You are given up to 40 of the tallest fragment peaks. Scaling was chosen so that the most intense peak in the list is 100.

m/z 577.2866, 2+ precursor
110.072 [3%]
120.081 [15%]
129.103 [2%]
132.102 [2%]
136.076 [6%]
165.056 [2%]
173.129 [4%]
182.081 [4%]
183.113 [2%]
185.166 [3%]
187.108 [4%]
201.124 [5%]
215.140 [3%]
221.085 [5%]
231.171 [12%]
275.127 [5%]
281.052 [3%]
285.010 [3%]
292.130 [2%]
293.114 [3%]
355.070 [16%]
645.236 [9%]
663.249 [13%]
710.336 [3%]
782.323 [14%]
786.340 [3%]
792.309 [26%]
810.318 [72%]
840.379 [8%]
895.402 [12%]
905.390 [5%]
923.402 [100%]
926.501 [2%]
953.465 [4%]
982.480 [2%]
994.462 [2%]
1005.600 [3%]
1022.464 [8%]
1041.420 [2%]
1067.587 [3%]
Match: HHADDSFLVL (prob. 0.99)
Modifications: none
Chemical formula: C52H76N14O16
Monoisotopic mass: 1152.5564 Da
Bond coverage: 5 of 9
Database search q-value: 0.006
Source protein: Protein phosphatase Mn(2+)-dependent 1K (PPM1K, Q8N3J5)
Taxon: Homo sapiens
Measured neutral mass: 1152.559 Da
Peak assignments: imm(H) (110.07), imm(F) (120.08), y1 (132.10), y2 (231.17), b2 (275.13), b6-H2O (645.24), b6 (663.25), a7 (782.32), b7-H2O (792.31), b7 (810.32), a8 (895.40), b8-H2O (905.39), b8 (923.40), b9 (1022.46)

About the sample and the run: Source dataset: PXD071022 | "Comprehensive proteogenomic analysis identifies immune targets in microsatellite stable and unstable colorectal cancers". Sampled organism(s): Homo sapiens. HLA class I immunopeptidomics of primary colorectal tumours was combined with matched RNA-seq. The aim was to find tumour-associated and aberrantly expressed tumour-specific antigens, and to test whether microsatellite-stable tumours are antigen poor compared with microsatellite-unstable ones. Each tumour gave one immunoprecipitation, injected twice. Conditions of this sample: material: primary tumor tissue (colon); clinical group: colorectal adenocarcinoma; extract: HLA class I peptides (W6/32 immunoprecipitation). No protease step here; the peptides were measured undigested. Instrument for these spectra: Orbitrap Ascend.